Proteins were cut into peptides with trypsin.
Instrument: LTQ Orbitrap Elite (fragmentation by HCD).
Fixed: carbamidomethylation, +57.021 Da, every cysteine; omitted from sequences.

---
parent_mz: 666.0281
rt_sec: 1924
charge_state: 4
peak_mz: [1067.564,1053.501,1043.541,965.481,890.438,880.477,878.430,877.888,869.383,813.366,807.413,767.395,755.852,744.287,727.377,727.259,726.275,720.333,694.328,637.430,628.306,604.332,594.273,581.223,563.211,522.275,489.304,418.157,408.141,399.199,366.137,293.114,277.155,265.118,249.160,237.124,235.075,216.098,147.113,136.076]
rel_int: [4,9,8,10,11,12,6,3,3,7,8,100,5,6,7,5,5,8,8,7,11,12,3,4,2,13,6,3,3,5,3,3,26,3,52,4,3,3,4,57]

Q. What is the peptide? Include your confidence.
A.
#1 NTSDYYYEDAGSNQYYVTQHDK, almost certain, 99%

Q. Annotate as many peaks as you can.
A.
136.076 Y immonium
147.113 y1
216.098 b2
399.199 y3
408.141 internal YED
418.157 b4
563.211 b5-H2O
581.223 b5
628.306 y5
720.333 y12^2
726.275 b6-H2O
727.259 b6-NH3
727.377 y6
744.287 b6
755.852 y13^2
813.366 y14^2
877.888 y15^2
890.438 y7
1053.501 y8

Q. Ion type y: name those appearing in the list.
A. y1, y3, y5, y6, y7, y8, y12, y13, y14 and y15.